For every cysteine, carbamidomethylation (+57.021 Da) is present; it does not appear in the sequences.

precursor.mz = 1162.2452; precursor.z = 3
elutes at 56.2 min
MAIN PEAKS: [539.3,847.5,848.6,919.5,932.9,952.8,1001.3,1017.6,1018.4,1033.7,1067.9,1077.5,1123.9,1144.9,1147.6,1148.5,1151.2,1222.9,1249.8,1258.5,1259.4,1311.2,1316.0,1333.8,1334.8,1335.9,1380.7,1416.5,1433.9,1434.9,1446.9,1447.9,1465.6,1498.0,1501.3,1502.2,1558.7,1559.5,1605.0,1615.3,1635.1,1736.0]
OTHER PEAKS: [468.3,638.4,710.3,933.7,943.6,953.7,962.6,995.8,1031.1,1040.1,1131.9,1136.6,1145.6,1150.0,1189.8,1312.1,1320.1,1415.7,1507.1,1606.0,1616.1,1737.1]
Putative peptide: QQIDAVAEDLRPDAVKTGMLWNADMIEEVAR (confident)
Elemental formula: C149H242N42O50S2
Theoretical neutral mass: 3483.7126 Da
Explained intensity: 51%
Bonds covered: 18 of 30
Protein match: Hydroxymethylpyrimidine/phosphomethylpyrimidine kinase (thiD, O31620)
Protein's organism: Bacillus subtilis
Observed mass: 3483.714 Da
Peak labels:
- 847.5: y7
- 962.6: y8
- 1033.7: y9
- 1147.6: y10
- 1333.8: y11
- 1446.9: y12
- 1635.1: y14
- 1736.0: y15
- 932.9: y16 2+
- 1017.6: y18 2+
- 1123.9: y20 2+
- 1258.5: y22 2+
- 1316.0: y23 2+
- 1380.7: y24 2+
- 1415.7: y25 2+
- 1465.6: y26 2+
- 1001.3: y27 3+
- 1558.7: y28 2+
- 1320.1: b24 2+
- 468.3: b4-NH3
- 539.3: b5-NH3
- 638.4: b6-NH3
- 1433.9: b13-H2O
- 1434.9: b13-NH3
- 848.6: y7 isotope
- 1148.5: y10 isotope
- 1334.8: y11 isotope
- 1447.9: y12 isotope
- 1737.1: y15 isotope

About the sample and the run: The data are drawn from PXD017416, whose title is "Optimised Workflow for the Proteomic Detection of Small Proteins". Source organism: Bacillus subtilis subsp. subtilis str. 168. Conditions of this sample: strain: 168 trp+; material: cells (intracellular proteins); extract: Arg-C digest; method: LTQ Orbitrap Elite, CID. Fragmentation type: CID. Low-resolution MS/MS; allow 0.5 m/z on fragment masses.